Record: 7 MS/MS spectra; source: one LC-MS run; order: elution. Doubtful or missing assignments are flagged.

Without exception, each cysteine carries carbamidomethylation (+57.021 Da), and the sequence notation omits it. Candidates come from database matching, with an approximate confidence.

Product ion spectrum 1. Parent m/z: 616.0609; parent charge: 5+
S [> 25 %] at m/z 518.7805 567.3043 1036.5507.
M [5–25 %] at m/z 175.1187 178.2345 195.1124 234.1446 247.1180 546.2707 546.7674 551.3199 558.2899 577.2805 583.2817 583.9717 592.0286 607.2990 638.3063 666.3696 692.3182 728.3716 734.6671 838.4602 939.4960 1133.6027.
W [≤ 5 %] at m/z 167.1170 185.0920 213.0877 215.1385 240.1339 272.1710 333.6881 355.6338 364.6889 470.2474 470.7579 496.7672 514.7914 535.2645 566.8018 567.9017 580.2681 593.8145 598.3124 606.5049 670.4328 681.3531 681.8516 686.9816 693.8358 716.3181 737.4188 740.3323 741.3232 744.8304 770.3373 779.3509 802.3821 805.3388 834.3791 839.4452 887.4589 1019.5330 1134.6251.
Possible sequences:
1. EKDTDSTGS(ph)PDRDGMQPSPHEPPYHSK as its M+1 isotope | outside chance
2. EKDTDS(ph)TGSPDRDGMQPSPHEPPYHSK as its M+1 isotope | outside chance
The peaks do not settle the modification site.
Precursor neutral mass: 3075.268 Da (M+1 peak)
Assignments, taking the likeliest candidate:
y6: 728.3716
y9^2+i: 546.7674
y11^2: 638.3063
y2: 234.1446
y18^3: 692.3182
y9^2: 546.2707
b2-H2O: 240.1339
y6^2: 364.6889

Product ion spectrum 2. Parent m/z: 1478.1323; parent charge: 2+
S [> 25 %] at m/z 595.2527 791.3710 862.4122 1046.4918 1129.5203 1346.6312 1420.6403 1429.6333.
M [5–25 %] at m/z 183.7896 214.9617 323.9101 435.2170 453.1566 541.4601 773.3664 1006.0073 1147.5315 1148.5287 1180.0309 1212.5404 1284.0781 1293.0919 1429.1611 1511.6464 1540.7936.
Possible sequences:
1. GS(ph)EPETPSEKVEGSN(deam)GAATPSAPVCGSGSK | probable
Bond coverage: 7 of 29
Precursor neutral mass: 2954.250 Da
Assignments:
y11: 1046.4918
y8: 791.3710
y15: 1346.6312
y6: 595.2527
y9: 862.4122
y12-H2O: 1129.5203
y27-NH3^2: 1293.0919
b15-H3PO4: 1511.6464
p-H3PO4^2: 1429.1611
y8-H2O: 773.3664
y5: 435.2170
y25-NH3^2: 1180.0309
y12+i: 1148.5287
b27-H3PO4^2: 1284.0781
y12: 1147.5315

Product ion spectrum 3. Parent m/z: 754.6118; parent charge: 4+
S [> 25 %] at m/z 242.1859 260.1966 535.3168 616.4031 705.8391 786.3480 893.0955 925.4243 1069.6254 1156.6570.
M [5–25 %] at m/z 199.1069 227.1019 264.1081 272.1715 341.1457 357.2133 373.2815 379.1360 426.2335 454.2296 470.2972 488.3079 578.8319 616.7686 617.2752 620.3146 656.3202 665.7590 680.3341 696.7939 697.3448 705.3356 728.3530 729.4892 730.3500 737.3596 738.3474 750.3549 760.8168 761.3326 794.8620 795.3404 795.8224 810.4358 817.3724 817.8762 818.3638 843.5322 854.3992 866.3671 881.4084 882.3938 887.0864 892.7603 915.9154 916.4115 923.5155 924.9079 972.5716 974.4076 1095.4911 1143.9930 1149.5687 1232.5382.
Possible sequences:
1. IKN(deam)GHS(ph)PERPTASDCQSPENIKDILK | probable
Bond coverage: 14 of 25
Precursor neutral mass: 3014.418 Da
Assignments:
y9: 1069.6254
y9^2: 535.3168
y10: 1156.6570
y5: 616.4031
b14^2: 786.3480
b2: 242.1859
y2: 260.1966
y24^3: 925.4243
int. PEN: 341.1457
y7: 843.5322
b14-H3PO4^2: 737.3596
y4: 488.3079
y8: 972.5716
b3: 357.2133
int. PE: 227.1019
b6-H3PO4: 620.3146
b16-H3PO4^2: 881.4084
int. PENI: 454.2296
y23^3: 887.0864
y10^2: 578.8319
b4-NH3^2: 199.1069
y3: 373.2815
b15-H3PO4^2+i: 817.8762
y4-H2O: 470.2972
p-NH3^4: 750.3549
b15-H3PO4^2: 817.3724
y6: 729.4892
b15^2: 866.3671
y20^2: 1149.5687

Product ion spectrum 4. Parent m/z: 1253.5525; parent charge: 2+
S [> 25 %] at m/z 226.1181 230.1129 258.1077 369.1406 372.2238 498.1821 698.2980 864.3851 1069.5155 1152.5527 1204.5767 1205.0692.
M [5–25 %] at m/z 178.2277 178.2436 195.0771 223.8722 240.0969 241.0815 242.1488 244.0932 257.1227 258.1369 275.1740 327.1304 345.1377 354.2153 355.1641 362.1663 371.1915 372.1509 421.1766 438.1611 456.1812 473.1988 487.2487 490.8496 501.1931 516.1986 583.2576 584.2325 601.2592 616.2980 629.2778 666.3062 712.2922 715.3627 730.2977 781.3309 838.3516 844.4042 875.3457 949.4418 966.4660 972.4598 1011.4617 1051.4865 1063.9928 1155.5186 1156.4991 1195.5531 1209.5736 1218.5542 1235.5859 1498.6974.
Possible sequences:
1. TQDQQEYYVTT(ph)PGAEVEDPQK | favoured
2. TQDQQEYYVT(ph)TPGAEVEDPQK | outside chance
The peaks do not settle the modification site.
Precursor neutral mass: 2505.090 Da
Assignments, taking the likeliest candidate:
y10: 1069.5155
y3: 372.2238
int. GAE: 258.1077
b2: 230.1129
y11-H3PO4: 1152.5527
int. PGA: 226.1181
y5: 616.2980
b5: 601.2592
y6: 715.3627
b5-NH3: 584.2325
int. GAE-H2O: 240.0969
y4: 487.2487
b3: 345.1377
int. QDQ: 372.1509
b5-H2O: 583.2576
int. DQQE: 501.1931
y9: 972.4598
b4: 473.1988
b6: 730.2977
b6-H2O: 712.2922
y7: 844.4042
y10-H2O: 1051.4865
b4-NH3: 456.1812
y3-H2O: 354.2153
int. PGAE: 355.1641
b7-H2O: 875.3457
b3-H2O: 327.1304
y2: 275.1740

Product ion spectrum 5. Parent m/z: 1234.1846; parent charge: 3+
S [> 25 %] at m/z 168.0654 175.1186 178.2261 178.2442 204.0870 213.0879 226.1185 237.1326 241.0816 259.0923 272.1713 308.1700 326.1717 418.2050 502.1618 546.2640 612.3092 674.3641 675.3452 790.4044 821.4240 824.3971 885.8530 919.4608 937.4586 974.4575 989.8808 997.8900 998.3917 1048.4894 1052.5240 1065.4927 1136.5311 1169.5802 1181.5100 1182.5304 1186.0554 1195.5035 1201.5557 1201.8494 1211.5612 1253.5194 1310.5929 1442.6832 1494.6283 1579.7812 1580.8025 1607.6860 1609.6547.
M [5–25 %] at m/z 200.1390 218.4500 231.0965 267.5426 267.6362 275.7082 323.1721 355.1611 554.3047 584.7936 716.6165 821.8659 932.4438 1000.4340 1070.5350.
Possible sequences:
1. EEIDKFGIHVYQFPECDS(ph)DEDEDFKQQDR as its M+2 isotope | uncertain
2. EEIDKFGIHVY(ph)QFPECDSDEDEDFKQQDR as its M+2 isotope | outside chance
The peaks do not settle the modification site.
Precursor neutral mass: 3699.532 Da (M+2 peak)
Assignments, taking the likeliest candidate:
y6: 821.4240
y1: 175.1186
y4: 546.2640
b2: 259.0923
y16-H3PO4^2+i: 998.3917
y3: 418.2050
y8: 1065.4927
b2-H2O: 241.0816
int. PECD: 502.1618
y5: 674.3641
b19^2: 1195.5035
b12-NH3: 1442.6832
y16-H3PO4^2: 997.8900
int. GIH: 308.1700
a2: 231.0965
b10^2: 584.7936

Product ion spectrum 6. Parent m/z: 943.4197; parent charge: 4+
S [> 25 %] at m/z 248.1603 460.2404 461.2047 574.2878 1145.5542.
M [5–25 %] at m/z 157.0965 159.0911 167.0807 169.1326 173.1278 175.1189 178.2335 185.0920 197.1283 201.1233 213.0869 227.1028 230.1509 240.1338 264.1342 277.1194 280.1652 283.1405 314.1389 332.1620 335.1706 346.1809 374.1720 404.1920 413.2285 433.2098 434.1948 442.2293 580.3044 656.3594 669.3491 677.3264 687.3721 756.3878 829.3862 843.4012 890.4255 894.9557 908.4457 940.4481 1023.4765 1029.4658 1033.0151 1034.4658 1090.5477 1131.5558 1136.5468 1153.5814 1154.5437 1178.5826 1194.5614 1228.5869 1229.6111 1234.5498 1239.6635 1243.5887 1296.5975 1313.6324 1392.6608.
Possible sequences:
1. SPFEIIS(ph)PPAS(ph)PPEMTGQRVPSAPGQES(ph)PVPDTK | favoured
Precursor neutral mass: 3769.650 Da
Assignments:
y4: 460.2404
y2: 248.1603
b4: 461.2047
b5: 574.2878
y22-H3PO4^2: 1145.5542
y6: 656.3594
y22^2: 1194.5614
b2-H2O: 167.0807
b2: 185.0920
b3: 332.1620
y4-H2O: 442.2293
a2: 157.0965
int. PFE: 374.1720
b7-H3PO4: 756.3878
int. PD: 213.0869
y11: 1234.5498
a4: 433.2098
int. FE: 277.1194
y11-H3PO4: 1136.5468
int. VP: 197.1283
y2-H2O: 230.1509
int. VP-CO: 169.1326
int. PGQ: 283.1405
b6: 687.3721
int. PE: 227.1028

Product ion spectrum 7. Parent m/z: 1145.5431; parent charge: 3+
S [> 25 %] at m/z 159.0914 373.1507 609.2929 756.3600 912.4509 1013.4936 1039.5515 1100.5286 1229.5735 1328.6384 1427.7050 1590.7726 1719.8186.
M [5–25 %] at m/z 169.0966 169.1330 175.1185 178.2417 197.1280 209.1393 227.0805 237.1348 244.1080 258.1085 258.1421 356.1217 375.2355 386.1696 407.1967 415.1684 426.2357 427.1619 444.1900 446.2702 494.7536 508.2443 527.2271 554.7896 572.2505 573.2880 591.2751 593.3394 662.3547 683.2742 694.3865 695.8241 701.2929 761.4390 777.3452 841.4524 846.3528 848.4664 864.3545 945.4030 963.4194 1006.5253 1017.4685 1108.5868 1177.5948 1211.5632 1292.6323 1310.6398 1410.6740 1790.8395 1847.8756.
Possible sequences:
1. HVPASAVVSSAMNSAPVLGTS(ph)PSS(ph)PTFTFALSR as its M+1 isotope | uncertain
2. HVPASAVVSSAMNS(ph)APVLGTSPSS(ph)PTFTFALSR as its M+1 isotope | outside chance
3. HVPASAVVSSAMNSAPVLGT(ph)SPSS(ph)PTFTFALSR as its M+1 isotope | outside chance
The peaks do not settle the modification site.
Precursor neutral mass: 3433.607 Da (M+1 peak)
Assignments, taking the likeliest candidate:
y9: 1039.5515
b21-H2O^2: 1013.4936
y6: 694.3865
y1: 175.1185
b2: 237.1348
a2: 209.1393
b9: 848.4664
y10-H3PO4^2: 554.7896
b7: 662.3547
int. PASAV: 426.2357
y5: 593.3394
y3: 375.2355
y4: 446.2702
y7: 841.4524
y10-H3PO4: 1108.5868
b11: 1006.5253
int. SAV: 258.1421
b8: 761.4390
y12^2: 695.8241

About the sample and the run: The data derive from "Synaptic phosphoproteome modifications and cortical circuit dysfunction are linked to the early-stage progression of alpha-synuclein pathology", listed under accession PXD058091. This sample is of Mus musculus origin. Experimental condition: strain: C57; material: sensorimotor cortex homogenate; treatment: alpha-synuclein preformed fibrils; time: 3 months post-injection; extract: phosphopeptide enrichment (PolyMAC). For digestion, trypsin was used. Instrument used: Orbitrap Fusion Lumos. Fragmentation used: HCD.